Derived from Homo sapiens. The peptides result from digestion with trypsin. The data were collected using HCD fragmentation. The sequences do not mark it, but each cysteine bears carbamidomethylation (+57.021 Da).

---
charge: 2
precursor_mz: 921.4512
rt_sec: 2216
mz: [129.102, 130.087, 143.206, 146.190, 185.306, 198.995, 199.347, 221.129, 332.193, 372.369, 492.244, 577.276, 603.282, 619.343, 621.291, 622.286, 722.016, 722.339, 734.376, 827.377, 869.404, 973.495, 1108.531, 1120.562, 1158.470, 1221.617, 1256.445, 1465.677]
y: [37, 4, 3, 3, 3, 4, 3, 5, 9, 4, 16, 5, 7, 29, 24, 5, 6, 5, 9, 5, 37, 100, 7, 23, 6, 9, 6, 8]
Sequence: TFKDETFPAADSSIGQK (almost certain)
Modified residues: none; Theoretical neutral mass: 1840.8843 Da; Matched intensity: 86%; Bonds covered: 8 of 16; Protein match: Calpain-13 (CAPN13, Q6MZZ7); Position in protein: 34-50; Precursor neutral mass: 1840.888 Da; Order not shown by the fragments: T1-K3, P8-A10, S12-I14, G15-K17
Fragment assignments: 129.102: y(1)-H2O, 130.087: y(1)-NH3, 221.129: a(2), 332.193: y(3), 492.244: b(4), 603.282: b(5)-H2O, 619.343: y(6), 621.291: b(5), 722.339: b(6), 734.376: y(7), 869.404: b(7), 973.495: y(10), 1108.531: b(10), 1120.562: y(11), 1221.617: y(12), 1465.677: y(14)